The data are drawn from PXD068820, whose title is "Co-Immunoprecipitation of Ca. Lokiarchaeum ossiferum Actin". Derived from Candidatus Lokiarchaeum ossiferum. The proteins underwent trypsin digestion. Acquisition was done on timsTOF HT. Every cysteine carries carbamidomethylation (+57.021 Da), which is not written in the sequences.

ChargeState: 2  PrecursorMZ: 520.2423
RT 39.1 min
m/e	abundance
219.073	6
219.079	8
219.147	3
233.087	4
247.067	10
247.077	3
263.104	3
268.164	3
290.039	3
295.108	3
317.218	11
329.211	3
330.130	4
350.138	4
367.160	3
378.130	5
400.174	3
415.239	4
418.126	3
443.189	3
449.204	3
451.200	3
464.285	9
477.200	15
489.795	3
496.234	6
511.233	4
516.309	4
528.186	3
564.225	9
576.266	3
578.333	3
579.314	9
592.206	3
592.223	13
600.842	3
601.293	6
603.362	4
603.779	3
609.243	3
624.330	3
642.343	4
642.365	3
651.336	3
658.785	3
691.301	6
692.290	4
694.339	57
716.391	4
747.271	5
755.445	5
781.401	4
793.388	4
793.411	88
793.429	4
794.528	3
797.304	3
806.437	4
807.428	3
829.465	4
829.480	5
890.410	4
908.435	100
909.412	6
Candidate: MDVDDFVAK (confidence 99%)
Modified residues: none; Precursor error: +0.8 ppm; Explained intensity: 60%; Bond coverage: 6 of 8; From protein: GTP-binding protein (NEF87_001439, A0ABY6HRF0); Taxon: Candidatus Lokiarchaeum; Neutral mass: 1038.470 Da; Order not fixed by the main ion series: V7-K9
Matched peaks:
219.08 → a2
247.08 → b2
263.10 → internal-DF
317.22 → y3
330.13 → internal-DVD
378.13 → internal-DDF
464.29 → y4
477.20 → internal-VDDF
511.23 → precursor-18^2
579.31 → y5
694.34 → y6
793.41 → y7
908.44 → y8